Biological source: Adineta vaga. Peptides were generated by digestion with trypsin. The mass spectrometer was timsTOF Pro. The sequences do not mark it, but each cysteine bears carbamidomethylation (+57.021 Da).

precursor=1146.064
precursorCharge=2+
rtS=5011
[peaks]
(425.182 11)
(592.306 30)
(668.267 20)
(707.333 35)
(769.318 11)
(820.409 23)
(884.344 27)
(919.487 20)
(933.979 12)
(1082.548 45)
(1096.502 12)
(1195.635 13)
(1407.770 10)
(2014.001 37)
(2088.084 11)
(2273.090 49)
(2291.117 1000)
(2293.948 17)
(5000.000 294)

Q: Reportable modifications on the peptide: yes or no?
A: No, none.

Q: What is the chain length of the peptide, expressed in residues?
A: Its length is 19 residues.

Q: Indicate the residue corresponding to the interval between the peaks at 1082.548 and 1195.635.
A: Taking the difference yields 113.087, in agreement with leucine or isoleucine (L/I), residue mass 113.084.

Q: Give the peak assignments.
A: 592.306 (y5+), 707.333 (y6+ +D), 820.409 (y7+ +I), 919.487 (y8+ +V), 1082.548 (y9+ +Y), 1195.635 (y10+ +I), 933.979 (y16++), 2014.001 (y17+ +F), 425.182 (b3+ +NYF), 668.267 (b5+ +EN), 769.318 (b6+ +T), 884.344 (b7+ +D), 1096.502 (b9+ +VL), 2291.117 (p+)

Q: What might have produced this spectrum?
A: NYFENTDVLIYVIDSSDRK
Estimated probability: 99%

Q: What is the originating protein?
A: ADP-ribosylation factor-like protein 3 (BJG266_LOCUS9063, A0A813Z440, Adineta steineri), residues 348 to 366 (not unique: other genes encoding it, 3).

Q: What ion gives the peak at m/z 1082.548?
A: That peak, m/z 1082.548, is y9+: the last 9 residues (YVIDSSDRK), charge 1+.

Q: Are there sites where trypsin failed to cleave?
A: Yes, 1: after R18.